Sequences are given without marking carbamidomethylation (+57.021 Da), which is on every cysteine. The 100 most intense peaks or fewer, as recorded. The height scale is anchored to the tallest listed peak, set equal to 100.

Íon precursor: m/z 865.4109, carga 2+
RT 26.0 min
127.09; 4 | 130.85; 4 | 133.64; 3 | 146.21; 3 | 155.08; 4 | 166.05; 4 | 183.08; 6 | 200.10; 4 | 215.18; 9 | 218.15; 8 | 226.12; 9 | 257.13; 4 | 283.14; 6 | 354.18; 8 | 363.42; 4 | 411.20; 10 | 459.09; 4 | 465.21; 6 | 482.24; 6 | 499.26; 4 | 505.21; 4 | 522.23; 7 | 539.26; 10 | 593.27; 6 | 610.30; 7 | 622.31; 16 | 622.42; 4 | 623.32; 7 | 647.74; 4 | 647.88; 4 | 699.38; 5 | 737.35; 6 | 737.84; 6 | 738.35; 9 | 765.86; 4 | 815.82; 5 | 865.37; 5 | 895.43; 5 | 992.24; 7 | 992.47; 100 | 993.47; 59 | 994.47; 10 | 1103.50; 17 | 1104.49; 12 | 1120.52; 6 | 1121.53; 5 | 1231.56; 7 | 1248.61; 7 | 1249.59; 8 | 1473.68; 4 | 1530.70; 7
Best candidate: AQGPQQQPGSEGPSYAK (0.99)
Modified residues: none
Chemical formula: C73H112N22O27
Monoisotopic mass: 1728.8067 Da
Precursor error: +0.3 ppm
Cleavages seen: 9 of 16
From protein: Mitochondrial import inner membrane translocase subunit TIM50 (TIMM50, Q3ZCQ8)
Residues: 48-64
Organism: Homo sapiens
Precursor neutral mass: 1728.807 Da
Stretches of unproven order: A1-Q2, G9-E11, G12-Y15, A16-K17
Matched peaks: 218.15 = y2; 622.31 = y6; 895.43 = y9; 992.47 = y10; 1120.52 = y11; 1248.61 = y12; 1473.68 = y14; 737.35 = y14++; 1530.70 = y15; 765.86 = y15++; 200.10 = b2; 257.13 = b3; 354.18 = b4; 482.24 = b5; 610.30 = b6; 738.35 = b7; 1103.50 = y11-NH3; 1231.56 = y12-NH3; 183.08 = b2-NH3; 465.21 = b5-NH3; 593.27 = b6-NH3; 127.09 = internal GP-CO; 155.08 = internal GP; 226.12 = internal PQ; 283.14 = internal QGP; 411.20 = internal QGPQ; 737.84 = y14++ M+1; 993.47 = y10 M+1; 994.47 = y10 M+2; 1121.53 = y11 M+1

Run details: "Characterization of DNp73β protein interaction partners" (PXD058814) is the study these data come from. Species of origin: Homo sapiens. Experimental condition: strain: Saos-2; material: cells; extract: co-immunoprecipitate. The protease here was trypsin. Data were collected with HCD fragmentation on Q Exactive HF.